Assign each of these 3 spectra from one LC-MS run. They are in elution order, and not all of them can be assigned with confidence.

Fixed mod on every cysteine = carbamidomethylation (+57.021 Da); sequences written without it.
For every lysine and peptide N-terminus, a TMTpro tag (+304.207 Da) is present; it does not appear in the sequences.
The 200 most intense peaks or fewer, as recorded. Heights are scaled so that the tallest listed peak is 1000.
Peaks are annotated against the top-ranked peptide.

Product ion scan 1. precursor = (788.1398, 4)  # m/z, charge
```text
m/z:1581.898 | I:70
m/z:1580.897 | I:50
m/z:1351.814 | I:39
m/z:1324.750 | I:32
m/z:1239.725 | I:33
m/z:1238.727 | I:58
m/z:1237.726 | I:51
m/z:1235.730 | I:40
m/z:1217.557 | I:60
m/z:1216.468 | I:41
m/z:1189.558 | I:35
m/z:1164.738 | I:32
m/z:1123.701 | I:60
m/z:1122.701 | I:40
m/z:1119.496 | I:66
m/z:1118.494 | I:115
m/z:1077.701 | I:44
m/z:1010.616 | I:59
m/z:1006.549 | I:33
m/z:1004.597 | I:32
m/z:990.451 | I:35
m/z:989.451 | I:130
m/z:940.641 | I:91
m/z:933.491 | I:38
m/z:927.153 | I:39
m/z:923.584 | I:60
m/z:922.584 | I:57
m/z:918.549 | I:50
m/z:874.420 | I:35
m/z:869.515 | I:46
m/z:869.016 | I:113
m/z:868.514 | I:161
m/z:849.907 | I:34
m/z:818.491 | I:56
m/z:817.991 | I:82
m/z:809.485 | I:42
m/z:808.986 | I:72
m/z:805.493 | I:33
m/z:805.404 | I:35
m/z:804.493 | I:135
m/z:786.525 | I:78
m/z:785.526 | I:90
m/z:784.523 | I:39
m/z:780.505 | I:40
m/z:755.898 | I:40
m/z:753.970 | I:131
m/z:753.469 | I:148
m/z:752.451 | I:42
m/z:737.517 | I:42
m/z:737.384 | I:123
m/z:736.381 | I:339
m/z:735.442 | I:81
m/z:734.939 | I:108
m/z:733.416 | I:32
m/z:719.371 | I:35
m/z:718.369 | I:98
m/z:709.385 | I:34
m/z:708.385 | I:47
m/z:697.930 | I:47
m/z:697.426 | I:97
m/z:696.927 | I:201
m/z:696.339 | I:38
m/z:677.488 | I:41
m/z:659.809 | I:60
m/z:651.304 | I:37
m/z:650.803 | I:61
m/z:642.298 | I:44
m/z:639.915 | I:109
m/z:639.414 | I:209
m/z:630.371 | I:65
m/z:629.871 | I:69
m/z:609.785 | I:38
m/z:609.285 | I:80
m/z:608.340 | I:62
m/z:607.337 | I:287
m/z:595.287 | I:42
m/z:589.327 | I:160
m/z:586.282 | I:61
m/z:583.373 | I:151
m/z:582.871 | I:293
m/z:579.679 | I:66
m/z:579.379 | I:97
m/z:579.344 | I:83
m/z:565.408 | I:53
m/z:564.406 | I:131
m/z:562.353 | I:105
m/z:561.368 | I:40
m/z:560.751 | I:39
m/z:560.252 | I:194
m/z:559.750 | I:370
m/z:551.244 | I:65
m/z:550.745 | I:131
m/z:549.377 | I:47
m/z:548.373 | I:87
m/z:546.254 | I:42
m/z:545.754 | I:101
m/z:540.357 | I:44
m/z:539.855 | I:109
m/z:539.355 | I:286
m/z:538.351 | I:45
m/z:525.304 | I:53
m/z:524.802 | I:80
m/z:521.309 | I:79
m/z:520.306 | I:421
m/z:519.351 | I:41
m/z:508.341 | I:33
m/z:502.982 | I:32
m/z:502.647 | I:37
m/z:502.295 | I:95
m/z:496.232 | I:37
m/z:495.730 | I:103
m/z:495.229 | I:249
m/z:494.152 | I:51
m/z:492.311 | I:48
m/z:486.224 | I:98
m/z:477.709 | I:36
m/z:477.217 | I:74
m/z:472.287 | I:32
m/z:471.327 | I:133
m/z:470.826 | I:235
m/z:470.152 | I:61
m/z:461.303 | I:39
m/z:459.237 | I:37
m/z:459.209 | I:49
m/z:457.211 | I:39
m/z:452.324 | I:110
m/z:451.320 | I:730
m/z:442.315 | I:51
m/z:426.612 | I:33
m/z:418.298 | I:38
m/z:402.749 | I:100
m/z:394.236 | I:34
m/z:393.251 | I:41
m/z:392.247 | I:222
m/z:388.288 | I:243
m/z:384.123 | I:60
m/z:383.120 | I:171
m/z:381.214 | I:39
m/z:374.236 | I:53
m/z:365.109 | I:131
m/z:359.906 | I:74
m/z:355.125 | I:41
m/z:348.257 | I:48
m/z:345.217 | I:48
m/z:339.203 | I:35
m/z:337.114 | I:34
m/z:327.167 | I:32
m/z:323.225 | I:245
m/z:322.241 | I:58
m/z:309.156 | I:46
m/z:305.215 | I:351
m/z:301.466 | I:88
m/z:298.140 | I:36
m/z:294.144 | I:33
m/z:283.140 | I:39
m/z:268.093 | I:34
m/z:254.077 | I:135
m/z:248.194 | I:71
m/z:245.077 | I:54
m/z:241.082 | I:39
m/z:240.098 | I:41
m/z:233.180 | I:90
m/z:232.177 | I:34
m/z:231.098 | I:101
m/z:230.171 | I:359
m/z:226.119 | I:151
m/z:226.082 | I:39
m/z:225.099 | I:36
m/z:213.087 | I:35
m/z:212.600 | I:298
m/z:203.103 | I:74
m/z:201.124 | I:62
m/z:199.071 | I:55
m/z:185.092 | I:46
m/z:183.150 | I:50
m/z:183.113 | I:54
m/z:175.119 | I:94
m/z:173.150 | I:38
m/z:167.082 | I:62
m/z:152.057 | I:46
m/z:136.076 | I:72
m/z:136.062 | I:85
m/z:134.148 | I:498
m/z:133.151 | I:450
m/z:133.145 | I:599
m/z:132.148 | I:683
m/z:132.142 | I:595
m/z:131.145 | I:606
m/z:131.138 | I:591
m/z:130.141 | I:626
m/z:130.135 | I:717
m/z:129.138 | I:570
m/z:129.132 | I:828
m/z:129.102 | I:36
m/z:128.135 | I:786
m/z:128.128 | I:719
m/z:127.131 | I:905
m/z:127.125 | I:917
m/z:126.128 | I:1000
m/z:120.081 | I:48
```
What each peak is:
ion	m/z
y1 +K	451.32
y2++ +K	442.32
y3 +G	940.64
y3++	470.83
y4 +H	1077.70
y4++	539.36
y4+++	359.91
y5 +S	1164.74
y5++	582.87
y6++ +L	639.41
y6+++	426.61
y7++ +D	696.93
y8++ +L	753.47
y8+++	502.65
y9++ +E	817.99
y10++ +T	868.51
y10+++	579.34
b1 +S	392.25
b2 +Q	520.31
b3 +S	607.34
b4 +E	736.38
y9-H2O++	808.99
b2-H2O	502.30
b3-H2O	589.33
b4-H2O	718.37
b5-H3PO4	805.40
b8-H3PO4	1216.47
a2	492.31
a4	708.39
int. EVTE	459.21
tag ion	305.22
reporter	126.13
reporter	127.13
reporter	127.13
reporter	128.13
reporter	128.14
reporter	129.13
reporter	129.14
reporter	130.14
reporter	130.14
reporter	131.14
reporter	131.15
reporter	132.14
reporter	132.15
reporter	133.15
reporter	133.15
reporter	134.15
b1 M+1	393.25
y1 M+1	452.32
y3++ M+1	471.33
y8+++ M+1	502.98
b2 M+1	521.31
y4++ M+1	539.86
y4++ M+2	540.36
y10+++ M+1	579.68
y5++ M+1	583.37
b3 M+1	608.34
y6++ M+1	639.92
y7++ M+1	697.43
y7++ M+2	697.93
a4 M+1	709.39
b4-H2O M+1	719.37
b4 M+1	737.38
y8++ M+1	753.97
y9-H2O++ M+1	809.49
y9++ M+1	818.49
y10++ M+1	869.02
y10++ M+2	869.52
Putative peptide: SQSES(ph)S(ph)DEVTELDLSHGKK via the M+1 peak - confident
Formula: C108[13C]21H215N27[15N]6O52P2; Theoretical neutral mass: 3147.5196 Da; Bond coverage: 14 of 18; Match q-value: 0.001; Observed mass: 3148.530 Da (M+1 peak)

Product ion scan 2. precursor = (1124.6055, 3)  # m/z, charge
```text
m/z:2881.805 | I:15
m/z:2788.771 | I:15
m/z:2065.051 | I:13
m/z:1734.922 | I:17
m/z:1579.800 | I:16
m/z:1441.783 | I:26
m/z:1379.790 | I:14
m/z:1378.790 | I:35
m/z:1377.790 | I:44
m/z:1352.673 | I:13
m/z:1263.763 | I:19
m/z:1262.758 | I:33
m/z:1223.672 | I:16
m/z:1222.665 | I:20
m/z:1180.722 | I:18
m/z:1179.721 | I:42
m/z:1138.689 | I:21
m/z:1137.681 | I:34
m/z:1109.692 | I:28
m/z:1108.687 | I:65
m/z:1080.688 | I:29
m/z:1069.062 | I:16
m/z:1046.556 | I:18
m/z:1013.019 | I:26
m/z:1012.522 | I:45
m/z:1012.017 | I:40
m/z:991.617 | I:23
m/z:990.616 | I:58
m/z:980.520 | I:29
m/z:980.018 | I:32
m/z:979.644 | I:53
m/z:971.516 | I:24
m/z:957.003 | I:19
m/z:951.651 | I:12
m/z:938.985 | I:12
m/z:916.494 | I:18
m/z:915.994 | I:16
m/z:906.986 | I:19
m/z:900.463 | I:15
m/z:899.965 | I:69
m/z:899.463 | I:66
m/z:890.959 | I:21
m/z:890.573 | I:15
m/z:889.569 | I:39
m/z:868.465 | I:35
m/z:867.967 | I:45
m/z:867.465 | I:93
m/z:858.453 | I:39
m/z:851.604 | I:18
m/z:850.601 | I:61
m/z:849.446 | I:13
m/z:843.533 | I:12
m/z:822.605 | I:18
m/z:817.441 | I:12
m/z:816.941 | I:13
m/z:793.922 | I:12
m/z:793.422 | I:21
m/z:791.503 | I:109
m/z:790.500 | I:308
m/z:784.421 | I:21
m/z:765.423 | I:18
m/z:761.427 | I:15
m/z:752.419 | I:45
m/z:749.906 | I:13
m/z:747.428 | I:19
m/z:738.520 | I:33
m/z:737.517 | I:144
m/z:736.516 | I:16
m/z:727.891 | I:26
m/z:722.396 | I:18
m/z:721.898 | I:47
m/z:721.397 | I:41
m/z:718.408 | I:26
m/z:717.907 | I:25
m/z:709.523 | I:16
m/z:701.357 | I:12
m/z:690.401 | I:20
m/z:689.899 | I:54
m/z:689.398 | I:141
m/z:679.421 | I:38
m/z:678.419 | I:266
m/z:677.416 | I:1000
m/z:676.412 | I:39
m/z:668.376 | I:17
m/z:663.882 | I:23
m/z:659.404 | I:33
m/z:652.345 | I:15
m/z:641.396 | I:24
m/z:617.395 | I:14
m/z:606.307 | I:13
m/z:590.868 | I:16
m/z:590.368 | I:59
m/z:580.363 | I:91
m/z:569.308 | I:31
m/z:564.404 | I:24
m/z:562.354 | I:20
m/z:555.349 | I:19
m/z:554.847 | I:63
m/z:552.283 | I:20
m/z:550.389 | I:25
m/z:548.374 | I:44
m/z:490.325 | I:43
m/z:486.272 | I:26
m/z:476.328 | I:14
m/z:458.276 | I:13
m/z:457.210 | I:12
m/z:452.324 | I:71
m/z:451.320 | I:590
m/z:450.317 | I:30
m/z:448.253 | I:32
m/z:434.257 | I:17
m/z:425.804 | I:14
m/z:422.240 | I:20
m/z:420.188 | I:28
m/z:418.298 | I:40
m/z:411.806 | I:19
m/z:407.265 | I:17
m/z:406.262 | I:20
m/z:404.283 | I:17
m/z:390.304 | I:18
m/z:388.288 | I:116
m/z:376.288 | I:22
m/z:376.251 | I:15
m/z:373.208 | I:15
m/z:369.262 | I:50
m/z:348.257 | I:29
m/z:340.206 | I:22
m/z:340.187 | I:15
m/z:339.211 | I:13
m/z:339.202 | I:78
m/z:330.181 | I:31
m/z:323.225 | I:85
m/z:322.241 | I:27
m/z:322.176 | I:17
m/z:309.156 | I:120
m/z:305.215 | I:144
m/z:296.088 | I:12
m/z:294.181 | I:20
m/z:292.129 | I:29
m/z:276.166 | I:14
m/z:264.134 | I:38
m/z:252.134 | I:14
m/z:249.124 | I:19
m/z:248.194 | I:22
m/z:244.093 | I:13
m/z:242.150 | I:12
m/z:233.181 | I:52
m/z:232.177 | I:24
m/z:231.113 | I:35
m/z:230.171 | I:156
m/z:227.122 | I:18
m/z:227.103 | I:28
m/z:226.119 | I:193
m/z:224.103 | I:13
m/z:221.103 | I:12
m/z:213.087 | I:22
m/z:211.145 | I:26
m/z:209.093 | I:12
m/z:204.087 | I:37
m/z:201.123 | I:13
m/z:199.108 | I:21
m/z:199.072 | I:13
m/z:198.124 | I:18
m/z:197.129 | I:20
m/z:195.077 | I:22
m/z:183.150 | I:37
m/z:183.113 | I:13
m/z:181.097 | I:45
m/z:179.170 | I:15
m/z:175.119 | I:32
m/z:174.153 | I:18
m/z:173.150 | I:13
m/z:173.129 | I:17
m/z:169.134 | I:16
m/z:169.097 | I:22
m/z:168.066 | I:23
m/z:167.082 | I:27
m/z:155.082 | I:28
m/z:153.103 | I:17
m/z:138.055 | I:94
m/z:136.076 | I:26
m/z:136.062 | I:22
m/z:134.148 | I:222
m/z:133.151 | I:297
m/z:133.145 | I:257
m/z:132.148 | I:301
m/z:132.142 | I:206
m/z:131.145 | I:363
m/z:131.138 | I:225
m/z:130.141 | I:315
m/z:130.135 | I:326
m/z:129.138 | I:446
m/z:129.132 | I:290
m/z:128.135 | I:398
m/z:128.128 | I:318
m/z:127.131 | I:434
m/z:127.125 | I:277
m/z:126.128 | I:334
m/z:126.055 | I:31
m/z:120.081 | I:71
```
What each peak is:
ion	m/z
y1 +K	451.32
y2 +E	580.36
y3 +P	677.42
y3++	339.21
y4 +L	790.50
y5 +V	889.57
y6 +T	990.62
y7 +F	1137.68
b1 +K	737.52
b1++	369.26
b2 +I	850.60
b2++	425.80
b3 +E	979.64
b3++	490.33
b4 +E	1108.69
b4++	554.85
b5 +A	1179.72
b5++	590.37
b6++ +M(ox)	663.88
b7 +D	1441.78
b7++	721.40
b8++ +G	749.91
b9++ +S	793.42
y2-H2O	562.35
y3-H2O	659.40
b6-CH4SO	1262.76
b7-CH4SO	1377.79
b9-H2O++	784.42
b11-H3PO4++	899.46
b13-H3PO4++	1012.02
a1	709.52
a2	822.61
a3	951.65
a4	1080.69
int. TV-CO	173.13
int. TV-H2O	183.11
int. LP-CO	183.15
int. PQ-CO	198.12
int. PE-CO	199.11
int. TV	201.12
int. PE-H2O	209.09
int. LP	211.15
int. PQ	226.12
int. PE	227.10
int. FT-H2O	231.11
int. QL	242.15
int. FT	249.12
int. LPE-H2O	322.18
int. PQL	339.20
int. LPE	340.19
int. PQLF	486.27
imm. F	120.08
tag ion	305.22
reporter	126.13
reporter	127.13
reporter	127.13
reporter	128.13
reporter	128.14
reporter	129.13
reporter	129.14
reporter	130.14
reporter	130.14
reporter	131.14
reporter	131.15
reporter	132.14
reporter	132.15
reporter	133.15
reporter	133.15
reporter	134.15
int. PQ M+1	227.12
int. PQL M+1	340.21
y1 M+1	452.32
b4++ M+1	555.35
b5++ M+1	590.87
y3 M+1	678.42
y3 M+2	679.42
b7++ M+1	721.90
b7++ M+2	722.40
b1 M+1	738.52
y4 M+1	791.50
b9++ M+1	793.92
b2 M+1	851.60
y5 M+1	890.57
b11-H3PO4++ M+1	899.97
b11-H3PO4++ M+2	900.46
y6 M+1	991.62
b13-H3PO4++ M+1	1012.52
b13-H3PO4++ M+2	1013.02
b4 M+1	1109.69
y7 M+1	1138.69
b5 M+1	1180.72
b6-CH4SO M+1	1263.76
b7-CH4SO M+1	1378.79
b7-CH4SO M+2	1379.79
Putative peptide: KIEEAM(ox)DGSET(ph)PQLFTVLPEK via the M+1 peak - likely; else KIEEAM(ox)DGS(ph)ETPQLFTVLPEK via the M+1 peak - unlikely
Observed mass: 3370.795 Da (M+1 peak)

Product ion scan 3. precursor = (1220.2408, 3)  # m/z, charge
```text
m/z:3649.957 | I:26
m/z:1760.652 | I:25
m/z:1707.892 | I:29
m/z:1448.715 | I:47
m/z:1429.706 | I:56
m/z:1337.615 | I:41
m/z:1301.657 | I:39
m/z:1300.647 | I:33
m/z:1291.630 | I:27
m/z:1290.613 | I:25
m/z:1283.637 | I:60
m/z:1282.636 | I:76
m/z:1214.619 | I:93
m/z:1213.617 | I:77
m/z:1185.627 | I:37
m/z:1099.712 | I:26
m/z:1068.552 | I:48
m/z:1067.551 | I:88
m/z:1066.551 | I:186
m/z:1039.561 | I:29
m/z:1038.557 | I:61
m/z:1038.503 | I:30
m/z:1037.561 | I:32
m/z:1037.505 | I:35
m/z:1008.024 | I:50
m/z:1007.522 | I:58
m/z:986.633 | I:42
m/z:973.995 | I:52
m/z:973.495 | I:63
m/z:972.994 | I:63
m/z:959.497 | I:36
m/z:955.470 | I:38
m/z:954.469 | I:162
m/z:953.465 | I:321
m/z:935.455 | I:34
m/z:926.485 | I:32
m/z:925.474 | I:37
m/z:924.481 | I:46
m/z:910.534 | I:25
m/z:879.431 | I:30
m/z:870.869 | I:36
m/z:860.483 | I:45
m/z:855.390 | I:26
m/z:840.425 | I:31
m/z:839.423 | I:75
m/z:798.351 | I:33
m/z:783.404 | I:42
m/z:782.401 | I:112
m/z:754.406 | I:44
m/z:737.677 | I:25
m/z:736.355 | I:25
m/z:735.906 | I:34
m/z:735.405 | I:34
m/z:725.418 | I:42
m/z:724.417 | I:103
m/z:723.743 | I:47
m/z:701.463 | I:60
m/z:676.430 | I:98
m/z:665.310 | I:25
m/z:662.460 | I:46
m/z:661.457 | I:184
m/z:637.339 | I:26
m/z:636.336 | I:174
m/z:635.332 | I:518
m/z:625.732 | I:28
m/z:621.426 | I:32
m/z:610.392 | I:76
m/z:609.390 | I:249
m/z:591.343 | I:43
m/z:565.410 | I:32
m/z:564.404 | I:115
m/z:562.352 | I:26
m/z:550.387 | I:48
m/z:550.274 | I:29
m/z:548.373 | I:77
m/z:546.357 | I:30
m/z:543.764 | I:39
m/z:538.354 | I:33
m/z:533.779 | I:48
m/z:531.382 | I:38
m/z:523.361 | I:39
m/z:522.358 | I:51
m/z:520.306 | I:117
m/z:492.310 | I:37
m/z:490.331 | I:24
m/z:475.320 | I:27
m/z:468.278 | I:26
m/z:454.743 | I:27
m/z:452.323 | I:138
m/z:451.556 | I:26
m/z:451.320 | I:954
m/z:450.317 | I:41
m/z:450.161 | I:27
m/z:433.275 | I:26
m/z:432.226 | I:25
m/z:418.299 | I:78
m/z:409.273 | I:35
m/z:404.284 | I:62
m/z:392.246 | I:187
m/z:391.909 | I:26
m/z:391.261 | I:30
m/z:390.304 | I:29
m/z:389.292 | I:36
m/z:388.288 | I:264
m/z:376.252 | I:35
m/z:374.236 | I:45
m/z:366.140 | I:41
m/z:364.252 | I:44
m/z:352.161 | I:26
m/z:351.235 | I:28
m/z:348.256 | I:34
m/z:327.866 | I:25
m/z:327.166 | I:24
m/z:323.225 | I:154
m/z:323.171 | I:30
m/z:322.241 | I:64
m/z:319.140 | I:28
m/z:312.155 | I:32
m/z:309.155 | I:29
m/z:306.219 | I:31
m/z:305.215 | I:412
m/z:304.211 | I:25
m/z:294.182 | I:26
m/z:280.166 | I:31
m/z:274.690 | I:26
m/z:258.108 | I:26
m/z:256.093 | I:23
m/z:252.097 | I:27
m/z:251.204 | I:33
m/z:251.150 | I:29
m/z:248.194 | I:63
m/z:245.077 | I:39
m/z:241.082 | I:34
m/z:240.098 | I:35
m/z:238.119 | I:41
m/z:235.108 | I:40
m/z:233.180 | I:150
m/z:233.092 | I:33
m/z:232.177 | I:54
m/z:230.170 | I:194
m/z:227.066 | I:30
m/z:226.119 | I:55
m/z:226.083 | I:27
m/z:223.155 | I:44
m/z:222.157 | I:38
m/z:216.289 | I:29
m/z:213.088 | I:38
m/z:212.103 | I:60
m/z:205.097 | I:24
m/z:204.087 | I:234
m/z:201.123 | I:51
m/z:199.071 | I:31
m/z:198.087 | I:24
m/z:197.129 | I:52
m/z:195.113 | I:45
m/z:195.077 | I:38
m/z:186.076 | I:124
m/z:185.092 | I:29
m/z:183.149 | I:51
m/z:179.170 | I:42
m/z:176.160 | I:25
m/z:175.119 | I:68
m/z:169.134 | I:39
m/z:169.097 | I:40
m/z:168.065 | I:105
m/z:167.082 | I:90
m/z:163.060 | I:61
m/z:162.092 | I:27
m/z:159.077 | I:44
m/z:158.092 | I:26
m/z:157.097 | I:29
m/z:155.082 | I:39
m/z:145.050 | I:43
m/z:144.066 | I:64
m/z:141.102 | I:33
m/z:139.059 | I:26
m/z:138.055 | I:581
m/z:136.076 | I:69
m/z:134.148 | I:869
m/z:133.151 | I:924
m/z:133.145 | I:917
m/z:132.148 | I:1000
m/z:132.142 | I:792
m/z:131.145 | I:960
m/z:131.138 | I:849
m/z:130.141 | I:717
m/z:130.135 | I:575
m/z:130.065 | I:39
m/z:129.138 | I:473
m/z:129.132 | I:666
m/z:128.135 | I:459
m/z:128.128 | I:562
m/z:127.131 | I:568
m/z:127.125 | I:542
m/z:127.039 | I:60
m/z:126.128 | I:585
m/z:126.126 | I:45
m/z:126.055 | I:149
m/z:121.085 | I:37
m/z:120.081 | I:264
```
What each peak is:
ion	m/z
y1 +K	451.32
y2 +A	522.36
y3 +S	609.39
y4 +D	724.42
b1 +S	392.25
b2 +Q	520.31
b3 +D	635.33
b4 +F	782.40
b5 +G	839.42
b6 +N	953.47
b7 +L	1066.55
b8 +F	1213.62
b9 +S	1300.65
y7-H3PO4	1037.51
y8-H3PO4++	735.41
y11-H3PO4++	924.48
b6-H2O	935.46
b9-H2O	1282.64
b10-H2O	1429.71
a1	364.25
a2	492.31
a4	754.41
a6	925.47
a7	1038.56
a8	1185.63
int. FGN	319.14
int. FGNL	432.23
imm. F	120.08
imm. Y	136.08
tag ion	305.22
reporter	126.13
reporter	126.13
reporter	127.13
reporter	127.13
reporter	128.13
reporter	128.14
reporter	129.13
reporter	129.14
reporter	130.14
reporter	130.14
reporter	131.14
reporter	131.15
reporter	132.14
reporter	132.15
reporter	133.15
reporter	133.15
reporter	134.15
imm. F M+1	121.09
tag ion M+1	306.22
y1 M+1	452.32
y2 M+1	523.36
y3 M+1	610.39
b3 M+1	636.34
b3 M+2	637.34
y4 M+1	725.42
y8-H3PO4++ M+1	735.91
b4 M+1	783.40
b5 M+1	840.43
a6 M+1	926.49
b6 M+1	954.47
b6 M+2	955.47
y7-H3PO4 M+1	1038.50
a7 M+1	1039.56
b7 M+1	1067.55
b7 M+2	1068.55
b8 M+1	1214.62
b9-H2O M+1	1283.64
b9 M+1	1301.66
Putative peptide: SQDFGNLFSFPS(ph)YSQKS(ph)EDDSAK via the M+2 peak - possible; else SQDFGNLFS(ph)FPSYSQKS(ph)EDDSAK via the M+2 peak - unlikely; else SQDFGNLFSFPSYS(ph)QKS(ph)EDDSAK via the M+2 peak - unlikely; else SQDFGNLFSFPSY(ph)SQKS(ph)EDDSAK via the M+2 peak - unlikely
Observed mass: 3657.701 Da (M+2 peak)

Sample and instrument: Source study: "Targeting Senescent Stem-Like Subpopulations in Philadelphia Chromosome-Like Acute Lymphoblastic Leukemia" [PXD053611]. The material is from Mus musculus. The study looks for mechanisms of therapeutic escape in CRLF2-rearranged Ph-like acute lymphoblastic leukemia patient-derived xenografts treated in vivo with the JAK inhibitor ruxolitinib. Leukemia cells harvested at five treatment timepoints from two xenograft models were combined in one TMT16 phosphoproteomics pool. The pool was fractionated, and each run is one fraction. Sample details: run type: fraction series; material: leukemia cells from xenograft; health: CRLF2-rearranged Ph-like B-cell acute lymphoblastic leukemia; treatment: ruxolitinib in vivo; extract: TiO2 phosphopeptide enrichment; mixed channels: ruxolitinib 0, 3, 7, 28, 56 days in two xenograft models; fraction: 13. The protease used was trypsin. Precursors were fragmented using HCD; instrument: Q Exactive HF.